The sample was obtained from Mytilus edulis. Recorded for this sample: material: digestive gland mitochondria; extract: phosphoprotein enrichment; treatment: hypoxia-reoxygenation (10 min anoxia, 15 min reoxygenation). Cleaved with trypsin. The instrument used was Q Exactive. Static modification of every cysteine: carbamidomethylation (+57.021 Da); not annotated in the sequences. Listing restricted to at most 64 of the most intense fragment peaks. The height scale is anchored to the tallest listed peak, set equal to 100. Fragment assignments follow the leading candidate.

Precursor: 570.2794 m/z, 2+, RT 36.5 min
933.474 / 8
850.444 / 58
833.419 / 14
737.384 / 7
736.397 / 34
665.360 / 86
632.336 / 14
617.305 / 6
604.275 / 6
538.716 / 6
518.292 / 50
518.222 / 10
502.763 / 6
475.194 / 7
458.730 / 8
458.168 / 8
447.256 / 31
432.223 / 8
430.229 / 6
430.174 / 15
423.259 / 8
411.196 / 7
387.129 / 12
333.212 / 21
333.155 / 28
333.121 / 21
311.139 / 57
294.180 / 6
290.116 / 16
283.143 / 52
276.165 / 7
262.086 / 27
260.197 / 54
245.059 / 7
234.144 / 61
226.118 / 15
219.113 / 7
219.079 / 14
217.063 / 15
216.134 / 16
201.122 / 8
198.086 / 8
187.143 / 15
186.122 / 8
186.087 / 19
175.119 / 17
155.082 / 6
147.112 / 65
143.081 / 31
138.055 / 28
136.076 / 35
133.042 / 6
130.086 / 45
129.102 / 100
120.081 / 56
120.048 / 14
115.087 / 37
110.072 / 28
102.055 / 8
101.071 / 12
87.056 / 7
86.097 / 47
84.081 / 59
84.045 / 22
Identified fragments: 147.112 = y1 +K | 234.144 = y2 +S | 333.212 = y3 +V | 447.256 = y4 +N | 518.292 = y5 +A | 665.360 = y6 +F | 736.397 = y7 +A | 850.444 = y8 +N | 143.081 = b2 +AA | 290.116 = b3 +M(ox) | 475.194 = b5 +NA | 129.102 = y1-H2O | 130.086 = y1-NH3 | 216.134 = y2-H2O | 430.229 = y4-NH3 | 833.419 = y8-NH3 | 933.474 = y9-CH4SO | 226.118 = b3-CH4SO | 387.129 = b4-NH3 | 411.196 = b5-CH4SO | 458.168 = b5-NH3 | 115.087 = a2 | 186.087 = internal NA | 219.079 = internal AM(ox) | 219.113 = internal AF | 262.086 = internal M(ox)N | 333.121 = internal AM(ox)N | 333.155 = internal NAF | 432.223 = internal FANV | 84.081 = imm. K-NH3 | 87.056 = imm. N | 120.081 = imm. F
Match: AAM(ox)NAFANVSK [99%]
Error: +0.1 ppm
From protein: VMP1 (MEDL_10030, A0A8S3QK27)
Location: 227-237
Organism: Mytilus edulis
Neutral mass: 1138.544 Da